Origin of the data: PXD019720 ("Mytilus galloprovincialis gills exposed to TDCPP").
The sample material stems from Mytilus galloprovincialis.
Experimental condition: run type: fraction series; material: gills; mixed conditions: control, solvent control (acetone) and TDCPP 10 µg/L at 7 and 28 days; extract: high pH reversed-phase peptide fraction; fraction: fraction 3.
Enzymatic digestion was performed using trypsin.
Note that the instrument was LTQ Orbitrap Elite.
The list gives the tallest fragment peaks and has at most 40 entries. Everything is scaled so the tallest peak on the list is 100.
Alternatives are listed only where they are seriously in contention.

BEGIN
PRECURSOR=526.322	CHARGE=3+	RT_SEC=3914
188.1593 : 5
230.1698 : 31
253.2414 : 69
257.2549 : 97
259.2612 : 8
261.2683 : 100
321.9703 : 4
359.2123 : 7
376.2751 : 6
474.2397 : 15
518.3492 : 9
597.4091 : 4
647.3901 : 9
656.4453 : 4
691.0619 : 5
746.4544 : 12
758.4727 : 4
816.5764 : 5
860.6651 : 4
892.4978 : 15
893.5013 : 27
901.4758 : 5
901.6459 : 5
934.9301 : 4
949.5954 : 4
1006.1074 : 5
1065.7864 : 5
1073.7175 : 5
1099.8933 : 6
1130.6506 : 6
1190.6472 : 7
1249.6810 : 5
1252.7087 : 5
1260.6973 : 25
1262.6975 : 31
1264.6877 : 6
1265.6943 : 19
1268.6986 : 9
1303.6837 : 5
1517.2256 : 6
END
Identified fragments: [(230.1698, "cleaved tag"), (474.2397, "b2"), (746.4544, "y5"), (518.3492, "y3"), (647.3901, "y4"), (359.2123, "b1"), (376.2751, "y1"), (1130.6506, "b6")]
Putative IDs: {"(tmt)-EDK(tmt)VEAAK(tmt)": "90%"}
Mods: a TMT 6/10/11-plex tag on the N-terminus, a TMT 6/10/11-plex tag on K3 and a TMT 6/10/11-plex tag on K8
Monoisotopic mass: 1575.9441 Da
Bond coverage: 7 of 7
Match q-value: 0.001
Protein: Major vault protein (MGAL_10B032723, A0A8B6C603)
Residues: 602-609
Observed mass: 1575.944 Da
Residues whose order the peaks leave open: none